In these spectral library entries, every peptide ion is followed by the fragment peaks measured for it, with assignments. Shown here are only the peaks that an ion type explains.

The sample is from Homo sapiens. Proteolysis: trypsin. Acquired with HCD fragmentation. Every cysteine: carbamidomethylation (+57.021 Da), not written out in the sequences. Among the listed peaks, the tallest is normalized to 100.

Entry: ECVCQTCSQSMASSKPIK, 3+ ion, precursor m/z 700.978
{102.055, 25.4} a1,{104.053, 22.1} Imm-M,{129.102, 64.0} y1-18
{133.043, 46.2} Imm-C(cam),{147.113, 52.9} y1,{260.106, 22.6} int CV
{262.085, 23.3} a2,{272.069, 100.0} b2-18,{289.096, 44.0} int CQ
{290.079, 80.4} b2,{357.249, 80.0} y3,{371.138, 44.3} b3-18
{374.200, 20.8} int ASSK,{388.165, 21.2} int VCQ,{390.144, 19.0} int CQT
{659.406, 54.1} y6,{662.319, 30.9} y12^2+,{712.844, 34.8} y13^2+
{730.443, 60.7} y7,{776.878, 17.5} y14^2+,{856.887, 60.8} y15^2+
{861.480, 23.6} y8,{906.420, 39.0} y16^2+,{948.510, 62.9} y9
{1163.599, 21.3} y11
Confidence: 99%

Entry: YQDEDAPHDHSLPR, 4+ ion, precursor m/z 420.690
{101.071, 4.1} Imm-Q,{102.055, 9.6} Imm-E,{110.071, 13.5} Imm-H
{136.076, 100.0} Imm-Y,{175.119, 14.7} y1,{272.171, 15.8} y2
{292.129, 4.3} b2,{385.256, 4.5} y3,{431.219, 18.5} y7^2+
{470.740, 6.2} y8-18^2+,{472.287, 9.5} y4,{479.745, 26.4} y8^2+
{515.264, 9.6} y9^2+,{572.777, 12.0} y10^2+,{609.346, 15.9} y5
{628.291, 5.4} y11-18^2+,{724.371, 11.5} y6,{861.426, 5.2} y7
Confidence: 99%

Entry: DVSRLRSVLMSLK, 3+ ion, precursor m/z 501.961
{104.053, 5.0} Imm-M,{129.102, 62.0} y1-18,{130.086, 55.5} y1-17
{147.113, 57.5} y1,{173.128, 3.2} int SL-28,{185.165, 5.5} int VL-28
{187.107, 20.4} a2,{201.123, 2.0} int SL,{213.160, 3.5} int VL
{215.103, 2.6} b2,{242.186, 2.0} y2-18,{260.196, 8.1} y2
{347.229, 3.5} y3,{364.215, 4.1} b6^2+,{457.263, 4.7} b8^2+
{458.236, 2.2} b4,{463.618, 25.0} y12^3+,{495.956, 10.9} parent-18^3+
{513.806, 20.7} b9^2+,{570.320, 2.2} b10-18^2+,{579.326, 29.8} b10^2+
{591.354, 2.3} y5,{613.837, 28.6} b11-18^2+,{622.842, 100.0} b11^2+
{636.876, 17.9} y11-17^2+,{645.394, 2.7} y11^2+,{670.378, 5.9} b12-18^2+
{670.877, 6.2} b12-17^2+,{679.384, 42.4} b12^2+,{896.498, 3.3} b8-17
{1009.580, 3.7} b9-17,{1227.656, 2.3} b11-17
Confidence: 99%

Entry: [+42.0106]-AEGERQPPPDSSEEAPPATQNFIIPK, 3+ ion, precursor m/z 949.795
{102.055, 5.3} Imm-E,{129.102, 9.2} y1-18,{141.102, 3.4} int AP-28
{147.113, 8.2} y1,{169.097, 4.1} int AP,{217.081, 3.1} int SE
{226.154, 5.7} y2-18,{241.082, 2.7} int EE-18,{244.165, 62.1} y2
{259.092, 3.4} int EE,{266.150, 3.7} int APP,{300.118, 2.7} b3
{357.250, 6.0} y3,{405.690, 5.2} b7^2+,{407.192, 4.1} int PPPD
{560.258, 3.0} b10^2+,{564.826, 6.4} y10^2+,{585.262, 13.5} b5
{603.772, 4.6} b11^2+,{609.296, 4.5} int PPATQN,{613.350, 100.0} y11^2+
{645.231, 3.2} int PDSSEE,{648.873, 3.0} y12^2+,{713.321, 75.9} b6
{810.373, 21.9} b7,{907.433, 5.2} b8,{1119.503, 16.1} b10
{1128.639, 17.5} y10,{1206.541, 7.1} b11,{1225.693, 69.4} y11
{1275.552, 3.4} b12-18,{1293.557, 5.3} b12,{1422.604, 4.8} b13
{1551.656, 15.3} b14,{1594.698, 9.0} a15,{1622.694, 49.5} b15
Confidence: 99%

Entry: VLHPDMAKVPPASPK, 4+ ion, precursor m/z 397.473
{110.071, 75.5} Imm-H,{129.102, 100.0} y1-18,{130.086, 21.4} y1-17
{147.112, 47.1} y1,{185.092, 8.2} int SP,{185.164, 11.5} a2
{200.139, 7.3} int AK,{213.086, 12.3} int PD,{223.155, 18.6} int LH-28
{226.155, 17.2} y2-18,{244.165, 66.1} y2,{250.147, 8.8} y5^2+
{251.149, 64.9} int LH,{256.127, 11.5} int PAS,{298.673, 74.7} y6^2+
{331.198, 26.3} y3,{344.127, 8.7} int PDM,{350.218, 35.8} b3
{353.180, 14.8} int PPAS,{363.536, 9.9} b10^3+,{384.223, 9.1} y4-18
{402.234, 13.3} y4,{415.162, 12.7} int PDMA,{481.274, 12.7} y5-18
{499.287, 64.8} y5,{543.260, 11.7} int PDMAK,{544.800, 17.6} b10^2+
{562.298, 7.1} b5,{578.326, 15.0} y6-18,{596.339, 93.5} y6
{619.333, 21.1} y12^2+,{642.324, 19.5} int PDMAKV,{693.336, 11.1} b6
{695.402, 10.0} y7,{764.372, 15.3} b7
Confidence: 99%

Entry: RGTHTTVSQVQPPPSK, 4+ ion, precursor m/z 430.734
{101.071, 22.4} Imm-Q,{110.071, 25.1} Imm-H,{129.102, 100.0} y1-18
{130.086, 22.3} y1-17,{147.112, 26.6} y1,{234.145, 6.2} y2
{263.154, 5.7} y5^2+,{318.663, 13.4} b6-18^2+,{327.669, 8.2} b6^2+
{331.197, 17.7} y3,{368.197, 13.6} b7-18^2+,{377.204, 11.0} b7^2+
{411.714, 23.2} b8-18^2+,{420.720, 11.1} b8^2+,{428.250, 31.7} y4
{475.743, 28.2} b9-18^2+,{484.748, 20.8} b9^2+,{525.302, 41.0} y5
{753.393, 5.2} b7,{968.491, 6.2} b9
Confidence: 99%